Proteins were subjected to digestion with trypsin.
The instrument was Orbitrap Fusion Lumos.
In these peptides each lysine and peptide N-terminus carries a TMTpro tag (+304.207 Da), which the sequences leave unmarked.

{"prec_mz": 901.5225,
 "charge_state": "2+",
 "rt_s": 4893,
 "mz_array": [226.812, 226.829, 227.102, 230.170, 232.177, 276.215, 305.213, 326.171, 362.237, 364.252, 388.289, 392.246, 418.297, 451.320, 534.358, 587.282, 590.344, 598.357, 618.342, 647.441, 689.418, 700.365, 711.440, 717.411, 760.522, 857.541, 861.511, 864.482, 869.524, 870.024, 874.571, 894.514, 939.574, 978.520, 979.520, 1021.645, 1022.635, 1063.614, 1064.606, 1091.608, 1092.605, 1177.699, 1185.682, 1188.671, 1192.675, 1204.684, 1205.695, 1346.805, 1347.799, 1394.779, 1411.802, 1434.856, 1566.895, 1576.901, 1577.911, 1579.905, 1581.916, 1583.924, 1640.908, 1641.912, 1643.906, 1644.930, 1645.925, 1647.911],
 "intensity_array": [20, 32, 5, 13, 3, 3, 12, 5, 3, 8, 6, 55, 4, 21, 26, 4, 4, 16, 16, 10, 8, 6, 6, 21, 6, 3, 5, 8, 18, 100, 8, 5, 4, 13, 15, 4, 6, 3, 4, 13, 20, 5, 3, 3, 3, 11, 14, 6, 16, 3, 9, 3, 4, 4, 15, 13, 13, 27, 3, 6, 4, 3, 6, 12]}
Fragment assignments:
- 451.320: y1
- 598.357: y2
- 711.440: y3
- 392.246: b1
- 618.342: b3
- 717.411: b4
- 864.482: b5
- 978.520: b6
- 1091.608: b7
- 1204.684: b8
- 534.358: y2-CH4SO
- 647.441: y3-CH4SO
- 760.522: y4-CH4SO
- 874.571: y5-CH4SO
- 1346.805: y9-CH4SO
- 364.252: a1
- 590.344: a3
- 689.418: a4
- 1063.614: a7
- 869.524: prec-CH4SO^2+
- 326.171: internal PEV
- 587.282: internal PEVFN
- 700.365: internal PEVFNL
- 305.213: cleaved tag
- 979.520: b6 13C
- 1205.695: b8 13C
Assignment: SPEVFNLIM[+15.9949]K
P(correct): 0.99
Molecular formula: C70[13C]14H138N14[15N]4O22S
Theoretical neutral mass: 1801.0305 Da
Bonds covered: 8 of 9
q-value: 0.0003
Neutral mass: 1801.030 Da